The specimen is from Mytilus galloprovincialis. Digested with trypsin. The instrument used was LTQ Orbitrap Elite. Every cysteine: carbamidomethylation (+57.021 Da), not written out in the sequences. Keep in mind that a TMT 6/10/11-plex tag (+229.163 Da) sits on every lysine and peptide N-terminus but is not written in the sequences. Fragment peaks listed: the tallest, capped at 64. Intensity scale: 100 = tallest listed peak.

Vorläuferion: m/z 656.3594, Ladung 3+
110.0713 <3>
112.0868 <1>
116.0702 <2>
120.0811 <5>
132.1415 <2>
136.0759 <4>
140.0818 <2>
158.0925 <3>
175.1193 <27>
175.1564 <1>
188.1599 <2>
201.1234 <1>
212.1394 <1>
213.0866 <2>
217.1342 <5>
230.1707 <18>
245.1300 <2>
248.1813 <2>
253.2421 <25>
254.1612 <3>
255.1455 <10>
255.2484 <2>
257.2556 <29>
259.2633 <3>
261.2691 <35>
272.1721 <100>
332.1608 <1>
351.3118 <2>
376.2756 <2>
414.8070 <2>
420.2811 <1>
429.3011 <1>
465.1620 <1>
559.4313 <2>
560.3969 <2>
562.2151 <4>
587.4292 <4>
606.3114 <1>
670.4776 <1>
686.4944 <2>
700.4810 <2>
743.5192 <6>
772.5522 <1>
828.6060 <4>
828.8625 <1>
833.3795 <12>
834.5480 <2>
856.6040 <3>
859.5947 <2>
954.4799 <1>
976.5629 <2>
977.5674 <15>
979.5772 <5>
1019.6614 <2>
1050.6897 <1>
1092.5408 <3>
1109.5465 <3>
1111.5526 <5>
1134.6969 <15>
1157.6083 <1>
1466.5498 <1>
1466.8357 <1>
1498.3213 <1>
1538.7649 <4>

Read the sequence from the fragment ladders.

Charge 3+ and m/z 656.3594 put the neutral mass of the precursor at 1966.056 Da.

From a start of water plus a proton (19.018), the y ions read from the C-terminal end:
y1 175.1193: +156.1015 = R
y2 272.1721: +97.0528 = P
y? 833.3795: +561.2074 = a gap, not read here
What is left from the last y ion to MH+: 1133.68 = a gap, not read here

From the N-terminus, the b series, with one proton (1.007) as its origin:
b1 587.4292: +586.4219 = K(+229.16) with the terminal +229.16
b2 686.4944: +99.0652 = V
b3 743.5192: +57.0248 = G
b4 856.6040: +113.0848 = L/I
b5 1019.6614: +163.0574 = Y
b6 1134.6969: +115.0355 = D

These steps get as far as KVGLYD<gap 561.2074>PR, leaving the gaps open. L stands for leucine or isoleucine, which have the same mass.

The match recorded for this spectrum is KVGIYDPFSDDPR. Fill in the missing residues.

561.2074: PFSDD, 561.207 by calculation
Whole peptide: calculated 1966.057 Da, measured 1966.056.

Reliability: 99%
Fragment assignments: 272.1721 -> y_2, 175.1193 -> y_1, 230.1707 -> intact tag, 1134.6969 -> b_6, 833.3795 -> y_7, 255.1455 -> y_2-NH3, 743.5192 -> b_3, 120.0811 -> F immonium, 217.1342 -> PF-CO internal, 562.2151 -> PFSDD internal, 587.4292 -> b_1, 828.6060 -> a_4, 136.0759 -> Y immonium, 856.6040 -> b_4, 158.0925 -> y_1-NH3, 254.1612 -> y_2-H2O, 245.1300 -> PF internal, 1019.6614 -> b_5, 559.4313 -> a_1, 213.0866 -> DP internal, 686.4944 -> b_2, 332.1608 -> PFS internal, 112.0868 -> R-NH3 immonium, 465.1620 -> FSDD internal